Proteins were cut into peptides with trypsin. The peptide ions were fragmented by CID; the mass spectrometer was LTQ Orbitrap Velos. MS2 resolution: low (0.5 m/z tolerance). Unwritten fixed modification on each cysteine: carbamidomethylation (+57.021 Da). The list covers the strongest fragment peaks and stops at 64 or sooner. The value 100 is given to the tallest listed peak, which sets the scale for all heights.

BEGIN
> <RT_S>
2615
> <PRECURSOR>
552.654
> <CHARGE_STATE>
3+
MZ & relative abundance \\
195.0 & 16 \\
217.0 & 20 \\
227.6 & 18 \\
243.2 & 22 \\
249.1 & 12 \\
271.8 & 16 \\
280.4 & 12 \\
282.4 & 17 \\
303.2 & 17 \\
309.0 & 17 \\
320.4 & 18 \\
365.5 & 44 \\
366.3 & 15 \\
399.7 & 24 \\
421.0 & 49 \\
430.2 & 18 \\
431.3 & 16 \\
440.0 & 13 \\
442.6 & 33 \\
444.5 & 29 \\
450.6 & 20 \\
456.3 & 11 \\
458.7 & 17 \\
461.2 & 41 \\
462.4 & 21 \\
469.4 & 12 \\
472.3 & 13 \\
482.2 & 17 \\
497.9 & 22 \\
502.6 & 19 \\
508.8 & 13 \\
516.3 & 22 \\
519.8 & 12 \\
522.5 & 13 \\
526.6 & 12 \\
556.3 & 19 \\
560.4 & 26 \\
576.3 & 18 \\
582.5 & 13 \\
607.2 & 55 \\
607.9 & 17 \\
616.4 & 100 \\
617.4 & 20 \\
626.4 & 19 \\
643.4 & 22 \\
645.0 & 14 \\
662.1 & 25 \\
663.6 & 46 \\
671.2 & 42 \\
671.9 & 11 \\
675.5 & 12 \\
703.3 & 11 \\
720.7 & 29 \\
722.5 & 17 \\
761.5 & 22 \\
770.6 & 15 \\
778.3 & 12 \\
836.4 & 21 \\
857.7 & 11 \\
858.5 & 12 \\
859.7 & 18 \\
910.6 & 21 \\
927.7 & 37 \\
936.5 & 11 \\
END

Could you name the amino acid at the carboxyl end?
Arginine [R].

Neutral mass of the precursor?
The calculation (m/z − 1.00728) × 3 returns 1654.940 Da.

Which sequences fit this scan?
TDVQKLLEIGQKQR (secure, 99%)

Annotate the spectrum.
303.2,y2+
365.5,y6++
421.0,y7-H2O++
430.2,y7++
607.2,y10++
616.4,y5+
617.4,y5+ isotope
671.2,y11++
720.7,y12++
778.3,y13++
858.5,y7+
927.7,b8+

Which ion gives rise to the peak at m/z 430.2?
The ion y7++ accounts for m/z 430.2: the last 7 residues (EIGQKQR), charge 2+.

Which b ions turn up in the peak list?
b8.

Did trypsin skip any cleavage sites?
2 skipped, after K5 and K12.

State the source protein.
Leucine zipper protein 2 (LUZP2, A0A8D0WZU1), residues 71 to 84.